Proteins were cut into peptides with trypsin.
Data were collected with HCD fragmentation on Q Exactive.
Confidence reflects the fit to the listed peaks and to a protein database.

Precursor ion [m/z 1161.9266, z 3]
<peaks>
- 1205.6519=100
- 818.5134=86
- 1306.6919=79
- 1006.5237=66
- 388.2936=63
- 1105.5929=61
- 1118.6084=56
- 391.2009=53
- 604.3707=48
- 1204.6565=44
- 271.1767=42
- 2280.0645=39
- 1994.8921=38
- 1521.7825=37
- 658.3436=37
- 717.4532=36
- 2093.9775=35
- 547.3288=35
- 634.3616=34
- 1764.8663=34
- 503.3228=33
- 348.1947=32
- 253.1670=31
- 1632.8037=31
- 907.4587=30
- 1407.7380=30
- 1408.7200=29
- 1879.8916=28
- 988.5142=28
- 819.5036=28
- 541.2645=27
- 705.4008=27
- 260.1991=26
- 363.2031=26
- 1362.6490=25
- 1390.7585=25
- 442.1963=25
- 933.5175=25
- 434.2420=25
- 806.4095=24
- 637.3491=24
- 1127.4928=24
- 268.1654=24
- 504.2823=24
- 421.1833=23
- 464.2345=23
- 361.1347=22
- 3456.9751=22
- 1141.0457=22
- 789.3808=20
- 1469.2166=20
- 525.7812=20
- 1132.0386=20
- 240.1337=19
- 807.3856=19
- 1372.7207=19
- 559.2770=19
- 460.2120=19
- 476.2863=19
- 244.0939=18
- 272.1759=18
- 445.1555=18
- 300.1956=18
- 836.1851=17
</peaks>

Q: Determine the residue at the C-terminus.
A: Lysine, K.

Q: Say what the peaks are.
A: 244.0939 [internal DQ]; 253.1670 [b3-H2O]; 260.1991 [y2]; 271.1767 [b3]; 300.1956 [internal TVV]; 348.1947 [internal AYL]; 361.1347 [internal SGDT]; 363.2031 [internal KAY]; 388.2936 [y3]; 434.2420 [b4]; 445.1555 [internal VDDD]; 476.2863 [internal KAYL]; 503.3228 [y4]; 547.3288 [b5]; 604.3707 [y5]; 634.3616 [b6]; 637.3491 [b13-H2O^2]; 717.4532 [y6]; 789.3808 [b8-NH3]; 806.4095 [b8]; 818.5134 [y7]; 907.4587 [b9]; 933.5175 [y8]; 988.5142 [b10-H2O]; 1006.5237 [b10]; 1105.5929 [b11]; 1118.6084 [y10]; 1132.0386 [y21-NH3^2]; 1204.6565 [b12]; 1205.6519 [y11]; 1306.6919 [y12]; 1390.7585 [b14]; 1407.7380 [y13]; 1469.2166 [y28^2]; 1521.7825 [y14]; 1632.8037 [y15-NH3]; 1764.8663 [y16]; 1879.8916 [y17]; 1994.8921 [y18]; 2093.9775 [y19]; 2280.0645 [y21]

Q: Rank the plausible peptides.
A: AKAYLSGDTVVVSVVDDDQNTTSGQDTLTDKLK
Confidence in the match: high, 99%
Competing matches: none in contention

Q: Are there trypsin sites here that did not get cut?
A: Missed cleavages: 2; C-terminal to K2 and K31.